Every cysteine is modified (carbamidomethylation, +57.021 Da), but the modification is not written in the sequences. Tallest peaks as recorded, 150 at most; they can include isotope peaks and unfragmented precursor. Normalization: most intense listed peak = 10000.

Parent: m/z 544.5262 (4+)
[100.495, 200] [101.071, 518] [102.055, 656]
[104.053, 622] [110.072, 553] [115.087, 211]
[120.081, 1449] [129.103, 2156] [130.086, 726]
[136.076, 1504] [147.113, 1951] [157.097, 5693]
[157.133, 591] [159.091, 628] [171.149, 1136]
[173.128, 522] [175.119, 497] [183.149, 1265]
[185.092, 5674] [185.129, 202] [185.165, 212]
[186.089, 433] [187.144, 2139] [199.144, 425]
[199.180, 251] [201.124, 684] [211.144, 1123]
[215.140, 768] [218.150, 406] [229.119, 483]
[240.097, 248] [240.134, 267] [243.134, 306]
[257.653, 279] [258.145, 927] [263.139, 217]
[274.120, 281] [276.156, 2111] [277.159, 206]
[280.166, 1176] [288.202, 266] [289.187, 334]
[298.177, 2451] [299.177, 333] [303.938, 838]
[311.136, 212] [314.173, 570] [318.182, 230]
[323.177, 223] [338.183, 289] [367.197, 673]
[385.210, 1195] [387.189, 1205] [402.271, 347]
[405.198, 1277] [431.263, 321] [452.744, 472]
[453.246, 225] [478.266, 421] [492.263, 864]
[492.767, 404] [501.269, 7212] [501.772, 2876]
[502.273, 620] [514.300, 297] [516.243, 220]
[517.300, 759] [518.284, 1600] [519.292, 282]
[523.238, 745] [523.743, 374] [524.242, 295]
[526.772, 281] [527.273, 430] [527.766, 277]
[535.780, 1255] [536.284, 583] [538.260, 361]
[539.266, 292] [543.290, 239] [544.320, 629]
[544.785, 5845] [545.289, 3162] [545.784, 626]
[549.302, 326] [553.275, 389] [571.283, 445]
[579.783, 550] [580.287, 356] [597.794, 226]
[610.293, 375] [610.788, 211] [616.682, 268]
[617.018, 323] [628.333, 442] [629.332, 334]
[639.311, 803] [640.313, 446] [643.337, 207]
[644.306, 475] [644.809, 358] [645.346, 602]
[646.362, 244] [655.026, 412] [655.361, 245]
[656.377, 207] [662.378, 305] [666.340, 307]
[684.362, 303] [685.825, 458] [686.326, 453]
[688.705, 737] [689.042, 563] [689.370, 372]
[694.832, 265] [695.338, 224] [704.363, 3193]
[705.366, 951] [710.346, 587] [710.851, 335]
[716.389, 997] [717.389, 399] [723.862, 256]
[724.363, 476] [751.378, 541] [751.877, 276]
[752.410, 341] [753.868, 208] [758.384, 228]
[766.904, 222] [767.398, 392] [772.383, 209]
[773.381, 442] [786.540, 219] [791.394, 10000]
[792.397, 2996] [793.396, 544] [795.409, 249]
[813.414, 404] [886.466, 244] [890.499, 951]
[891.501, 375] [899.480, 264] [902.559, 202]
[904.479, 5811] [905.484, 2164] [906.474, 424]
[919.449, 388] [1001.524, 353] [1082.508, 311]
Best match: KHELMQYDLETAAQDLAAK, probable, 90%
Modifications: none
Molecular formula: C94H151N25O32S
Mass error: +3.6 ppm
Matched intensity: 16%
Residues whose order the peaks leave open: K1-Q6, Y7-D8
Matched peaks: {"101.071": "Q immonium", "102.055": "E immonium", "104.053": "M immonium", "110.072": "H immonium", "129.103": "y1-H2O", "130.086": "y1-NH3", "136.076": "Y immonium", "147.113": "y1", "201.124": "y2-NH3", "218.150": "y2", "289.187": "y3", "314.173": "y6-H2O^2", "323.177": "y6^2", "385.210": "y8-H2O^2", "402.271": "y4", "517.300": "y5", "523.238": "b8^2", "523.743": "b8^2+i", "524.242": "b8^2+2i", "579.783": "b9^2", "580.287": "b9^2+i", "628.333": "y6-NH3", "629.332": "y6-NH3+i", "644.306": "b10^2", "644.809": "b10^2+i", "645.346": "y6", "685.825": "b11-H2O^2", "686.326": "b11-H2O^2+i", "694.832": "b11^2", "695.338": "b11^2+i", "716.389": "y7", "717.389": "y7+i", "767.398": "b6"}

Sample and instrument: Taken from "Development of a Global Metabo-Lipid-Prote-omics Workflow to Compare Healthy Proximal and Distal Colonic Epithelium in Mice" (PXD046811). Source species: Mus musculus. Experimental condition: genotype: wild type; health: healthy. The enzyme used for digestion was trypsin. Instrument: Q Exactive HF-X (fragmentation by HCD).